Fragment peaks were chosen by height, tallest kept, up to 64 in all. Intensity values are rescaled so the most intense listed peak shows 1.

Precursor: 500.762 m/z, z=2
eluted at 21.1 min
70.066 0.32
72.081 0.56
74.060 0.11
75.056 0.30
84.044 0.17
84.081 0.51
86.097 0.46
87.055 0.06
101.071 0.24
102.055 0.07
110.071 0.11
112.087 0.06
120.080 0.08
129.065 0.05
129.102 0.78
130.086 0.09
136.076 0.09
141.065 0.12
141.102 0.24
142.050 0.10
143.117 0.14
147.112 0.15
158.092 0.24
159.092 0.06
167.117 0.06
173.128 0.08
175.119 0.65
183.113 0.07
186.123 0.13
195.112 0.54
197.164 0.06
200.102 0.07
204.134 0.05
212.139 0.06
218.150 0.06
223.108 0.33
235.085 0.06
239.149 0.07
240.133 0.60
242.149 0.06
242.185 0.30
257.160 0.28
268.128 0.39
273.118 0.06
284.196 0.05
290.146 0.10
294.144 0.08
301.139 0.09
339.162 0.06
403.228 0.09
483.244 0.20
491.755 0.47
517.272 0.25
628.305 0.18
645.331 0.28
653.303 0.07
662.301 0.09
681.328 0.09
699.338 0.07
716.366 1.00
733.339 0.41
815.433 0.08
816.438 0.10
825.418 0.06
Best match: [Carbamidomethyl]-QVAQNLDR
Estimated probability: 0.75
Also possible: none of these - 0.25
Measured neutral mass: 999.509 Da
Matched peaks:
m/z 72.081: imm V
m/z 84.044: imm Q-NH3
m/z 86.097: imm L/I
m/z 87.055: imm N
m/z 101.071: imm Q
m/z 112.087: imm R-NH3
m/z 158.092: a1+
m/z 175.119: y1+
m/z 200.102: internal AQ
m/z 257.160: a2+
m/z 268.128: b2-NH3+
m/z 273.118: y2-NH3+
m/z 290.146: y2+
m/z 339.162: b3-NH3+
m/z 403.228: y3+
m/z 491.755: precursor-H2O++
m/z 517.272: y4+
m/z 628.305: y5-NH3+
m/z 645.331: y5+
m/z 699.338: y6-NH3+
m/z 716.366: y6+
m/z 815.433: y7+

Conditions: Recorded for this sample: material: liver. Enzyme: trypsin. Peptides were fragmented with HCD.